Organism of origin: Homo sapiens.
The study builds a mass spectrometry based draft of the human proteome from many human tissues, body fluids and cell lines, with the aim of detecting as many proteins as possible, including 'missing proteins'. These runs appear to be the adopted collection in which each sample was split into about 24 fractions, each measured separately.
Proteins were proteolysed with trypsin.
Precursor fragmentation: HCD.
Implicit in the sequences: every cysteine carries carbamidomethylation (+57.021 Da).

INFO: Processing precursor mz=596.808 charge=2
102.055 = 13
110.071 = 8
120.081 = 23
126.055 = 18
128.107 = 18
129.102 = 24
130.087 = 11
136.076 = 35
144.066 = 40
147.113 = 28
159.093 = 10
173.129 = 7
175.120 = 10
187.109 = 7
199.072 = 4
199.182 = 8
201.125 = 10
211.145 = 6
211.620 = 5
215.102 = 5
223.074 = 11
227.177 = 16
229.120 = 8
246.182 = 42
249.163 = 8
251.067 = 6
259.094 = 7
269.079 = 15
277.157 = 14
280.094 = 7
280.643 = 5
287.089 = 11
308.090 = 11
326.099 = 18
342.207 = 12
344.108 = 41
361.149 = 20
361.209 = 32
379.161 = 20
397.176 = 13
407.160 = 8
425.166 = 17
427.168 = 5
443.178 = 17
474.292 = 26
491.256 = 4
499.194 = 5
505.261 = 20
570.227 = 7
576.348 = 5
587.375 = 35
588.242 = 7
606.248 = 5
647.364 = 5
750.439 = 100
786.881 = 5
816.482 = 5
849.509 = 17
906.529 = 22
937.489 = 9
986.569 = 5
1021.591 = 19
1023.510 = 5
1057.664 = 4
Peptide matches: {"[Carbamyl]-ENGVYLIDVK": "90%"}
Modified residues: carbamylation on the N-terminus | Elemental formula: C53H85N13O18 | Calculated monoisotopic mass: 1191.6136 Da | Explained intensity: 41% | Bonds covered: 8 of 9 | Organism: Homo sapiens | Stretches of unproven order: E1-N2
Fragment assignments: 750.439 y6 | 246.182 y2 | 587.375 y5 | 136.076 imm. Y | 361.209 y3 | 147.113 y1 | 474.292 y4 | 129.102 y1-H2O | 906.529 y8 | 849.509 y7 | 102.055 imm. E | 130.087 y1-NH3 | 588.242 b5-H2O | 606.248 b5